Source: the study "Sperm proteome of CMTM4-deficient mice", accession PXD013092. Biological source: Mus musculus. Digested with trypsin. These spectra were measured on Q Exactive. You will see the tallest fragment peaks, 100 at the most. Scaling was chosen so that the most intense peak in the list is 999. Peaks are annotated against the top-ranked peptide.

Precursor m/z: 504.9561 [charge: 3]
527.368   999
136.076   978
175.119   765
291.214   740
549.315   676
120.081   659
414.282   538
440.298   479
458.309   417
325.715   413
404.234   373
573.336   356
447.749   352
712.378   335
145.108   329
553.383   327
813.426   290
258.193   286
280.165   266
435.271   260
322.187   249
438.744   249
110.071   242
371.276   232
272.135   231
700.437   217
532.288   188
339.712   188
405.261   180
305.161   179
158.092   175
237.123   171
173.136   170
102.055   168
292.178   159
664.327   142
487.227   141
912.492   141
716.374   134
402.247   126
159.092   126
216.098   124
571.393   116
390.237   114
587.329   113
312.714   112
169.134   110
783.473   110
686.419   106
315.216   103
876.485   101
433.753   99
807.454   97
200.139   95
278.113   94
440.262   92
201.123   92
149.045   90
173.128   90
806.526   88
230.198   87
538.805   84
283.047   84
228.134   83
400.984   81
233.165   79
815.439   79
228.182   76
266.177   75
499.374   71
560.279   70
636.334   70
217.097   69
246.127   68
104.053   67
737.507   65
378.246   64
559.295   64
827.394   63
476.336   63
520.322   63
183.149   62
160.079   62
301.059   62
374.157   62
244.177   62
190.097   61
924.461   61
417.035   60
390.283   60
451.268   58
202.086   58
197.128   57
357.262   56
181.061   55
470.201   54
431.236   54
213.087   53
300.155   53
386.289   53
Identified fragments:
* 175.119 = y1
* 322.187 = y2
* 435.271 = y3
* 549.315 = y4
* 712.378 = y5
* 813.426 = y6
* 258.193 = b1
* 371.276 = b2
* 458.309 = b3
* 571.393 = b4
* 700.437 = b5
* 158.092 = y1-NH3
* 305.161 = y2-NH3
* 532.288 = y4-NH3
* 924.461 = y7-H2O
* 440.298 = b3-H2O
* 553.383 = b4-H2O
* 783.473 = b6-H2O
* 230.198 = a1
* 102.055 = immonium E
* 120.081 = immonium F
* 136.076 = immonium Y
* 145.108 = cleaved tag
Shortlist:
  [+144.1021]-IISLETYNLFR (high, 99%)
Mods: an iTRAQ 4-plex tag on the N-terminus | Monoisotopic mass: 1511.8470 Da | Precursor error: -0.3 ppm | Backbone bonds with an ion: 10 of 10 | Protein: Plectin (Plec, Q9QXS1) | Residues: 3801-3811 | Species: Mus musculus | Neutral mass: 1511.846 Da | Stretches of unproven order: none